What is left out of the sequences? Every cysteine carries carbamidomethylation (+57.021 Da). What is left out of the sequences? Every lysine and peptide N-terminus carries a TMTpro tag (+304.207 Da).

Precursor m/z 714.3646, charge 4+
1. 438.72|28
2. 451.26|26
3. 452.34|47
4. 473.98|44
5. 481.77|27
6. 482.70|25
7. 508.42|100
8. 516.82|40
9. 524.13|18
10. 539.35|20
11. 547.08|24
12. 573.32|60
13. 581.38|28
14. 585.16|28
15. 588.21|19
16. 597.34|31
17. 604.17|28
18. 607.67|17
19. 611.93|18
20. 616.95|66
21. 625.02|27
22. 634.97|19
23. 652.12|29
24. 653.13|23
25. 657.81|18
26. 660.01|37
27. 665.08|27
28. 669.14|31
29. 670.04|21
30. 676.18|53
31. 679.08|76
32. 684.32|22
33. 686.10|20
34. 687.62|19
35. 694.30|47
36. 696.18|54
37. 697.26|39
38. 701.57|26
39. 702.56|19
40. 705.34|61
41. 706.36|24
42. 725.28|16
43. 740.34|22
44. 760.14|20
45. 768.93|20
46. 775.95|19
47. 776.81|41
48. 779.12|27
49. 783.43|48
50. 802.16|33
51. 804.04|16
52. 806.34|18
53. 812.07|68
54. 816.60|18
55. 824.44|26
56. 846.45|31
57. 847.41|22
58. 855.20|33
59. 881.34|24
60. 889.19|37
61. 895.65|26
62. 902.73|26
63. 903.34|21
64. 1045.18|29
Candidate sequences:
- M[Oxidation]ELQSALEEAEASLEHEEGK	high, 99%
Formula: C108[13C]14H198N26[15N]4O45S; Matched intensity: 19%; Cleavages seen: 8 of 19; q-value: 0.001; Protein match: Myosin-7 (MYH7, P12883); Location: 1538-1557; Observed mass: 2853.429 Da; Residues the ladder does not order: Q4-E11, S13-H16
Peak labels: 451.26: y1, 452.34: b1, 508.42: y2, 581.38: b2, 694.30: b3, 776.81: b11 2+, 812.07: b12 2+, 1045.18: b16 2+

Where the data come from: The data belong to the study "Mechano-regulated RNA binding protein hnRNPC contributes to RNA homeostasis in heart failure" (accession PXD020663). In terms of species, the sample is from Homo sapiens. The peptides come from proteins digested with trypsin. Mass spectrometer Orbitrap Fusion Lumos, fragmentation CID. Fragment m/z values are accurate only to about 0.5.